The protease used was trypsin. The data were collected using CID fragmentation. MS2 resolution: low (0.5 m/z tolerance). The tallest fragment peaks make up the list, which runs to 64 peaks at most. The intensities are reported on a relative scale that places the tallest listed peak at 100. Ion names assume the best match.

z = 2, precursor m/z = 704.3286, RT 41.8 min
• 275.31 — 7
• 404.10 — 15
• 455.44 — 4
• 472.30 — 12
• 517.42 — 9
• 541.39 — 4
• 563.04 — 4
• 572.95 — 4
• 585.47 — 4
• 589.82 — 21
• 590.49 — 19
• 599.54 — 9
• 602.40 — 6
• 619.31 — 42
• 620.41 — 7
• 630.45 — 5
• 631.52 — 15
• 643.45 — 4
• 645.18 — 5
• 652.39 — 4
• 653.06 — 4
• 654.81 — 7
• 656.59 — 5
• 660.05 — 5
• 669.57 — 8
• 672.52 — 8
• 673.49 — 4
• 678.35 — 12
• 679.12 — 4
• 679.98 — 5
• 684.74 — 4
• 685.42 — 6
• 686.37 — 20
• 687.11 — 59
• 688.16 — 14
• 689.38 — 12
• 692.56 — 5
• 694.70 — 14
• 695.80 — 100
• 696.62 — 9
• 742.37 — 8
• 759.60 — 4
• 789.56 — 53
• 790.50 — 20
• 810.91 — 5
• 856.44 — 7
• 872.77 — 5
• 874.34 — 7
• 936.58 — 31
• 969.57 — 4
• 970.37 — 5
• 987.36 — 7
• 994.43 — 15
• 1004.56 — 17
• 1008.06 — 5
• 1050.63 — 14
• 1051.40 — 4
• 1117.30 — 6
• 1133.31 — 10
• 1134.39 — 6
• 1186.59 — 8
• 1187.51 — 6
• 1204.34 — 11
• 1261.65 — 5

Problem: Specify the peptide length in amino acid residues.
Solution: It contains 13 residues.

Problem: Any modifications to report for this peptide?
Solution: None to report.

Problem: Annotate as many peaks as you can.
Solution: 695.80: prec-H2O 2+ | 789.56: y_8 | 619.31: b_5 | 936.58: y_9 | 589.82: y_11 2+ | 790.50: y_8 13C | 1004.56: b_9 | 631.52: y_6 | 1050.63: y_10 | 472.30: b_4 | 678.35: a_6 | 517.42: y_5 | 1186.59: b_11-H2O | 275.31: y_3 | 874.34: b_8-NH3 | 620.41: b_5 13C | 602.40: b_5-NH3 | 685.42: y_7-NH3 | 1261.65: b_12

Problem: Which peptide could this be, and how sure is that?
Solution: DNQNFSANLEAGK (prob. 99%)